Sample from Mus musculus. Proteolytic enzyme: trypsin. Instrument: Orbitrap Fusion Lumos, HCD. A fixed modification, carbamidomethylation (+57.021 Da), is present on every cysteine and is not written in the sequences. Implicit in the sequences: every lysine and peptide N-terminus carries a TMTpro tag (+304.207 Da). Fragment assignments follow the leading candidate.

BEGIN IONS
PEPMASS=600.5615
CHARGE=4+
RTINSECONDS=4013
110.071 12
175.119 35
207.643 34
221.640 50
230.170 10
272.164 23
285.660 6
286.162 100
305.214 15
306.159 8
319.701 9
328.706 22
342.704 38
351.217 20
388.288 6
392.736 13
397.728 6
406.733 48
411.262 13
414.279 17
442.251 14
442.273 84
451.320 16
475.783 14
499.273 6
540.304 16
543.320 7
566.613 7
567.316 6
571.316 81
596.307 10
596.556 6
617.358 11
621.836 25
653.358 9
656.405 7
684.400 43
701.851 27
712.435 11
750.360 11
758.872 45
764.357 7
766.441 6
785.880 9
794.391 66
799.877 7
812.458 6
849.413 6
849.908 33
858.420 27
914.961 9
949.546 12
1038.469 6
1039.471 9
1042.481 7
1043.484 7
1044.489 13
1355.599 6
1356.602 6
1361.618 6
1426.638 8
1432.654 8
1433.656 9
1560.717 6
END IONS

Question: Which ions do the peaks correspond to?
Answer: y1 = 175.119 | y4^2+ = 411.262 | y5^2+ = 475.783 | y6^2+ = 540.304 | y7^2+ = 621.836 | y8^2+ = 701.851 | y9^2+ = 758.872 | y10^2+ = 794.391 | y11^2+ = 858.420 | y12^2+ = 914.961 | b1 = 442.273 | b1^2+ = 221.640 | b2 = 571.316 | b2^2+ = 286.162 | b3 = 684.400 | b3^2+ = 342.704 | b4 = 812.458 | b4^2+ = 406.733 | b5^2+ = 442.251 | b6^2+ = 499.273 | y9-NH3^2+ = 750.360 | y10-NH3^2+ = 785.880 | y11-H2O^2+ = 849.413 | y11-NH3^2+ = 849.908 | b4-H2O^2+ = 397.728 | b9-NH3 = 1432.654 | b10-H2O = 1560.717 | a1 = 414.279 | a2 = 543.320 | a3 = 656.405 | prec-NH3^4+ = 596.307 | immonium H = 110.071 | tag ion = 305.214 | prec-NH3^4+ iso1 = 596.556 | b9-NH3 iso1 = 1433.656

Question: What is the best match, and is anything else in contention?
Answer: HELQANCYEEVKDR [very strong, 99%]

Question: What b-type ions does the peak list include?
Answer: b1, b2, b3, b4, b5 and b6.

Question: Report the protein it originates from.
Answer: Cofilin-1 (Cfl1, P18760), residues 133 to 146.